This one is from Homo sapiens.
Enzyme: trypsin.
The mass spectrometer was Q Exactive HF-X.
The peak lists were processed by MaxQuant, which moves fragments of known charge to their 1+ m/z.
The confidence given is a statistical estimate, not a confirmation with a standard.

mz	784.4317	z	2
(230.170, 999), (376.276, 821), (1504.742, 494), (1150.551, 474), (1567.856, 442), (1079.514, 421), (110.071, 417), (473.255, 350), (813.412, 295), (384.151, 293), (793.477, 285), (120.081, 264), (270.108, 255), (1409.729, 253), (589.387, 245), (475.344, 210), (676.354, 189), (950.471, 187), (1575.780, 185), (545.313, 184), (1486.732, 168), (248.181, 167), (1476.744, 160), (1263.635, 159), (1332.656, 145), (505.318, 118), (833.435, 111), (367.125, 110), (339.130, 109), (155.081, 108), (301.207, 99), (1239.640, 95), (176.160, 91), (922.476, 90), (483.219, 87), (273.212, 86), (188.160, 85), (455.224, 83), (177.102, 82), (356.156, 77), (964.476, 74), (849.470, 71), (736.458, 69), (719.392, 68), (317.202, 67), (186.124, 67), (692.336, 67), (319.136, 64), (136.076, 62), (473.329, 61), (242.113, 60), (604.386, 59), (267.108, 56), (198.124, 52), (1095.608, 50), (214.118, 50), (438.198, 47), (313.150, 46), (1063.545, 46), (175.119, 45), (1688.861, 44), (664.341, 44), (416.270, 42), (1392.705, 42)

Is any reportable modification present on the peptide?
Yes. Present: a TMT 6/10/11-plex tag on the N-terminus and a TMT 6/10/11-plex tag on K10.

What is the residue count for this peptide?
It has 10 residues.

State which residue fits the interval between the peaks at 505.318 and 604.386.
Measured gap 99.068 versus residue mass 99.068: a match to valine (V).

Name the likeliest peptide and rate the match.
[TMT6plex]-AGDFVNMVEK[TMT6plex] (prob. 99%)

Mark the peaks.
230.170 -> whole tag, 376.276 -> y(1), 1567.856 -> precursor, 473.255 -> b(3), 120.081 -> imm. F, 505.318 -> y(2), 833.435 -> b(6), 301.207 -> b(1), 273.212 -> a(1), 964.476 -> b(7), 849.470 -> y(5), 719.392 -> b(5), 604.386 -> y(3), 1095.608 -> y(7), 1063.545 -> b(8)

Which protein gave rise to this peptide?
60 kDa heat shock protein, mitochondrial (HSPD1, P10809), residues 507 to 516.

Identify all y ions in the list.
y1, y2, y3, y5 and y7.

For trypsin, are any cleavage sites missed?
No, none.

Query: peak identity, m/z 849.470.
The ion y(5) gives the peak at m/z 849.470; it corresponds to the last 5 residues (NMVEK), charge 1+.